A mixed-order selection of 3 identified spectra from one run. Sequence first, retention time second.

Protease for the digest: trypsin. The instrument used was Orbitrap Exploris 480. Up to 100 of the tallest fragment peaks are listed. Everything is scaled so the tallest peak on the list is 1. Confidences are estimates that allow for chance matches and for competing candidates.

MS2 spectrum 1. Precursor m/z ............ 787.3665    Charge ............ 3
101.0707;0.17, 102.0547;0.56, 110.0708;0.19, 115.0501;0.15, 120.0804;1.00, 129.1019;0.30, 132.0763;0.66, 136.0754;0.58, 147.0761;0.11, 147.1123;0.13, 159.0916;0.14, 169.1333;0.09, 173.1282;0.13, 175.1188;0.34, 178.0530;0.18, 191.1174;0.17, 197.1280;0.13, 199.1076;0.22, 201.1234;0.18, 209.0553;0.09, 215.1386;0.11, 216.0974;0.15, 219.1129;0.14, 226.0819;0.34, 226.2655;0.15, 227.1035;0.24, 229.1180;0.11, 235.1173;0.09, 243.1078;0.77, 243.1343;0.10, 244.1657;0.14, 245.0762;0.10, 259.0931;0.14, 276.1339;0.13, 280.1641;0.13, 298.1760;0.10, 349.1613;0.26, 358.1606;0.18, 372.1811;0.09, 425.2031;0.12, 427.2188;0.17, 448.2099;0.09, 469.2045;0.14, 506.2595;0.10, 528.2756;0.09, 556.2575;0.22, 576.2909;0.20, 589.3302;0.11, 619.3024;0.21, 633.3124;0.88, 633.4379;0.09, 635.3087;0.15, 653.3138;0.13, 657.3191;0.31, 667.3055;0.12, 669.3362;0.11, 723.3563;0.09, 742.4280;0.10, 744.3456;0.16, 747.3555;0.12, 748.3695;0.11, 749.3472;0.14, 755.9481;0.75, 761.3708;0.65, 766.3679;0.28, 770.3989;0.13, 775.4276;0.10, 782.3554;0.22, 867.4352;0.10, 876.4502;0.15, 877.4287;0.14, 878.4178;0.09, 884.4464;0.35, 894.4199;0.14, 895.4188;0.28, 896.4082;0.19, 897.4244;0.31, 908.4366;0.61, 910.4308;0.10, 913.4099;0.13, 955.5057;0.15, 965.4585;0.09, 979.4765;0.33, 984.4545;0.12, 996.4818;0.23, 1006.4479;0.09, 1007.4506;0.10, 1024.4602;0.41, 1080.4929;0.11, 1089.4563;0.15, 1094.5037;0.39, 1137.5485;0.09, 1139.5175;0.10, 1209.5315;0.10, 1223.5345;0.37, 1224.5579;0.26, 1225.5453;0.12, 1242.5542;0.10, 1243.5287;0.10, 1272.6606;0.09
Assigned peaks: 175.1188 -> y1; 349.1613 -> y2; 576.2909 -> y4; 633.3124 -> y5; 761.3708 -> y6; 908.4366 -> y7; 979.4765 -> y8; 1094.5037 -> y9; 1223.5345 -> y10; 243.1078 -> b2; 469.2045 -> b4; 667.3055 -> b6; 766.3679 -> b7; 895.4188 -> b8; 1024.4602 -> b9; 1137.5485 -> b10; 744.3456 -> y6-NH3; 226.0819 -> b2-NH3; 748.3695 -> b7-H2O; 749.3472 -> b7-NH3; 1006.4479 -> b9-H2O; 280.1641 -> int(PTV-H2O); 298.1760 -> int(PTV); 358.1606 -> int(VEE); 425.2031 -> int(PEPT); 427.2188 -> int(EPTV); 556.2575 -> int(PTVEE); 653.3138 -> int(PEPTVE); 101.0707 -> imm(Q); 102.0547 -> imm(E); 120.0804 -> imm(F); 1007.4506 -> b9-H2O M+1
Leading candidate: NQPEPTVEEIEDAFQGNLC[Propionamide]R (0.90)
tR = 30.0 min

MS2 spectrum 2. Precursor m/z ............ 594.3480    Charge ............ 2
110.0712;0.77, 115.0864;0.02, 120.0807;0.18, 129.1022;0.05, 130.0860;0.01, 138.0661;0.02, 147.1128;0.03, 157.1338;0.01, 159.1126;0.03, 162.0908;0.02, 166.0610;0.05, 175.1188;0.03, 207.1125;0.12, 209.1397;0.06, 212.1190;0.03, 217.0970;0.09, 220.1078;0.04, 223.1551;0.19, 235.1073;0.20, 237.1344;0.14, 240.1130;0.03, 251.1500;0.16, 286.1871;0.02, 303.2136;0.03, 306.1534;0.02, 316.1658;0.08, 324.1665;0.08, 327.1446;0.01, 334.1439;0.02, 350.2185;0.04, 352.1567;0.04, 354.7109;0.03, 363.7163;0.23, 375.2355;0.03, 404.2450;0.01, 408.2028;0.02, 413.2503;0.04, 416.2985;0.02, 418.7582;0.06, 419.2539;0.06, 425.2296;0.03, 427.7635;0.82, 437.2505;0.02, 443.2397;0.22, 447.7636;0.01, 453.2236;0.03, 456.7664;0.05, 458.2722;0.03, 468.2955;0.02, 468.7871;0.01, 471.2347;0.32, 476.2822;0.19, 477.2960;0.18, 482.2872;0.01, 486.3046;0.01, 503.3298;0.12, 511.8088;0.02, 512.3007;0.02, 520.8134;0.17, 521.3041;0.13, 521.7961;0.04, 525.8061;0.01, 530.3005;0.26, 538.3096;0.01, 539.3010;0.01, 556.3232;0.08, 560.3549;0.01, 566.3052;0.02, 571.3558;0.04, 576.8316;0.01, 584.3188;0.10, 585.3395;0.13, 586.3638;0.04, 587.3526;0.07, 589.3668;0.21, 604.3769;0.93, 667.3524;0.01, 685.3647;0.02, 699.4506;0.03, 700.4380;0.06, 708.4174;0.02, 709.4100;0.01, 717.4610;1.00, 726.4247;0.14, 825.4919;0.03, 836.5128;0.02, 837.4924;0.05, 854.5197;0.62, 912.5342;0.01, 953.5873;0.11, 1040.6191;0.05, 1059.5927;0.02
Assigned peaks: 147.1128 -> y1; 303.2136 -> y2; 416.2985 -> y3; 503.3298 -> y4; 604.3769 -> y5; 717.4610 -> y6; 854.5197 -> y7; 427.7635 -> y7²⁺; 953.5873 -> y8; 477.2960 -> y8²⁺; 1040.6191 -> y9; 520.8134 -> y9²⁺; 235.1073 -> b2; 471.2347 -> b4; 584.3188 -> b5; 685.3647 -> b6; 443.2397 -> b8²⁺; 129.1022 -> y1-H2O; 130.0860 -> y1-NH3; 286.1871 -> y2-NH3; 486.3046 -> y4-NH3; 586.3638 -> y5-H2O; 587.3526 -> y5-NH3; 699.4506 -> y6-H2O; 700.4380 -> y6-NH3; 836.5128 -> y7-H2O; 837.4924 -> y7-NH3; 418.7582 -> y7-H2O²⁺; 419.2539 -> y7-NH3²⁺; 468.2955 -> y8-H2O²⁺; 468.7871 -> y8-NH3²⁺; 511.8088 -> y9-H2O²⁺; 512.3007 -> y9-NH3²⁺; 217.0970 -> b2-H2O; 316.1658 -> b3-H2O; 453.2236 -> b4-H2O; 566.3052 -> b5-H2O; 667.3524 -> b6-H2O; 207.1125 -> a2; 556.3232 -> a5; 585.3395 -> prec-H2O²⁺; 209.1397 -> int(VH-CO); 223.1551 -> int(HI-CO); 237.1344 -> int(VH); 251.1500 -> int(HI); 306.1534 -> int(SVH-H2O); 324.1665 -> int(SVH); 350.2185 -> int(VHI); 437.2505 -> int(SVHI); 458.2722 -> int(TSLR); 110.0712 -> imm(H); 120.0807 -> imm(F)
Leading candidate: FSVHITSLRK (0.99)
tR = 20.1 min

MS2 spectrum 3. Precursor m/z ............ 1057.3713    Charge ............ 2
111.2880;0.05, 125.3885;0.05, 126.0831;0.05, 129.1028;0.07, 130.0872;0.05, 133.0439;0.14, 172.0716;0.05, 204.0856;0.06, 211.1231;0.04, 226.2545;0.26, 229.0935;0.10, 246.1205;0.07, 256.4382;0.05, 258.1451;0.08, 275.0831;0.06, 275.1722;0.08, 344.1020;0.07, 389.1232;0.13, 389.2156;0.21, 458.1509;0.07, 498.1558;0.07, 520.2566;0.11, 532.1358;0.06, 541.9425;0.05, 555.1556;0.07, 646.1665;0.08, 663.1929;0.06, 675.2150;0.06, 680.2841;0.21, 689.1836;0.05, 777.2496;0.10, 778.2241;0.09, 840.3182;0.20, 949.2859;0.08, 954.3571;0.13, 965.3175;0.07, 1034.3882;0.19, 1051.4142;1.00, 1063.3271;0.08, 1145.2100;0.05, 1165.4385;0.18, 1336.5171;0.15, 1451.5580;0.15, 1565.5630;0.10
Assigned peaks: 275.1722 -> y2; 389.2156 -> y3; 520.2566 -> y4; 680.2841 -> y5; 840.3182 -> y6; 954.3571 -> y7; 1051.4142 -> y8; 1165.4385 -> y9; 1336.5171 -> y11; 1451.5580 -> y12; 1565.5630 -> y14; 172.0716 -> b2; 229.0935 -> b3; 389.1232 -> b4; 663.1929 -> b7; 778.2241 -> b8; 949.2859 -> b10; 1063.3271 -> b11; 129.1028 -> y1-H2O; 130.0872 -> y1-NH3; 258.1451 -> y2-NH3; 1034.3882 -> y8-NH3; 532.1358 -> b5-NH3; 646.1665 -> b7-NH3; 275.0831 -> int(NC[Carbamidomethyl]); 777.2496 -> int(PNC[Carbamidomethyl]C[Carbamidomethyl]MN); 133.0439 -> imm(C(cam))
Leading candidate: NGGC[Carbamidomethyl]C[Carbamidomethyl]GGN[Deamidated]GNNPNC[Carbamidomethyl]C[Carbamidomethyl]MNQK (0.99)
tR = 8.1 min